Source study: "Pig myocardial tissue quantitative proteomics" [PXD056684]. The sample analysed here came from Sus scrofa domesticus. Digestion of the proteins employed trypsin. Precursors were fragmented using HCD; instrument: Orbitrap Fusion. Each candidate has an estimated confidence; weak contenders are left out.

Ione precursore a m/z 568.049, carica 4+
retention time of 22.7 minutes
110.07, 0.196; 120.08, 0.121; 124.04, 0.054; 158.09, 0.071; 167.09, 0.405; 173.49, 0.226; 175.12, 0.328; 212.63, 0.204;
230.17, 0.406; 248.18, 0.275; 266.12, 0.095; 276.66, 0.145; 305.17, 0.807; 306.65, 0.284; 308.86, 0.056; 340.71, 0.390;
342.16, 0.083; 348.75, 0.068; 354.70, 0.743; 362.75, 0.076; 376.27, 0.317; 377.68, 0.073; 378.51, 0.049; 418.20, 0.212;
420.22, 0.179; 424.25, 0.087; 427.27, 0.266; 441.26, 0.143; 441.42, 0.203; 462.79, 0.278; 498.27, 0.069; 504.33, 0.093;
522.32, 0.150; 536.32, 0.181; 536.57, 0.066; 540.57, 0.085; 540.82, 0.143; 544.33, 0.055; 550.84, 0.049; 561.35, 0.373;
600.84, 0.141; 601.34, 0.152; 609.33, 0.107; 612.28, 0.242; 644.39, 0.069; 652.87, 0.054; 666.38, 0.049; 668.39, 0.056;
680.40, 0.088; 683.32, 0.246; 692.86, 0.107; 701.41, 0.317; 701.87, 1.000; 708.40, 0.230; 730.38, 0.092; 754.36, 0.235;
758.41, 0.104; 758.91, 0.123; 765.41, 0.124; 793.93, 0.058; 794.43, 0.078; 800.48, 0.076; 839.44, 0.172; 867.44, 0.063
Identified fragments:
175.12: y1 +R
418.20: y3 +QD
612.28: y4 +H(cam)
306.65: y4(2+)
683.32: y5 +A
342.16: y5(2+)
754.36: y6 +A
377.68: y6(2+)
867.44: y7 +L
362.75: b2(2+) +(tmt)-K(tmt)H
427.27: b3(2+) +E
462.79: b4(2+) +A
308.86: b4(3+)
536.32: b5(2+) +F
600.84: b6(2+) +E
701.87: b8(2+) +SD
758.41: b9(2+) +L
793.93: b10(2+) +A
158.09: y1-NH3
692.86: b8-H2O(2+)
110.07: immonium H
120.08: immonium F
230.17: whole tag
601.34: b6(2+) M+1
758.91: b9(2+) M+1
794.43: b10(2+) M+1
Leading candidate: (tmt)-K(tmt)HEAFESDLAAH(cam)QDR
Match confidence: 90%
Elemental formula: C92[13C]8H155N27[15N]2O31; Monoisotopic mass: 2268.1653 Da; Precursor neutral mass: 2268.167 Da; Order not fixed by the main ion series: K1-H2, S7-D8, Q13-D14